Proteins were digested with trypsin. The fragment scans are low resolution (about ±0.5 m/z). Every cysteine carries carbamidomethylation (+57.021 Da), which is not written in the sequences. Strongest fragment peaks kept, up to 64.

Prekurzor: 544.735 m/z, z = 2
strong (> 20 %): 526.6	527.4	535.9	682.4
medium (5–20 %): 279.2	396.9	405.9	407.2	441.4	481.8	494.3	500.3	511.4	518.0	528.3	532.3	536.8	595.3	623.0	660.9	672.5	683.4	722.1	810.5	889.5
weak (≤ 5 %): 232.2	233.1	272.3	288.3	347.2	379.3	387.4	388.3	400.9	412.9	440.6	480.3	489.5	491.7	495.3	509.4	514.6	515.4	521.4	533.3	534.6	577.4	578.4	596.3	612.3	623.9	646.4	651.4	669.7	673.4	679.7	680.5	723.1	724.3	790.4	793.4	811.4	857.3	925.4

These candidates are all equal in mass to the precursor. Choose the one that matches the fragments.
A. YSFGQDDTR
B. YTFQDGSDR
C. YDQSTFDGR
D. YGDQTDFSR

Answer: C
Ion matches (b and y): 1 for A, 2 for B, 11 for C and 2 for D.

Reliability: 99%
Matched peaks: 232.2 (y2), 279.2 (b2), 347.2 (y3), 379.3 (a3), 396.9 (y7-H2O(2+)), 405.9 (y7(2+)), 407.2 (b3), 494.3 (y4 or b4), 535.9 (parent-H2O(2+)), 595.3 (y5 or b5), 682.4 (y6), 683.4 (y6+i), 793.4 (y7-NH3), 810.5 (y7), 811.4 (y7+i), 857.3 (b7), 925.4 (y8)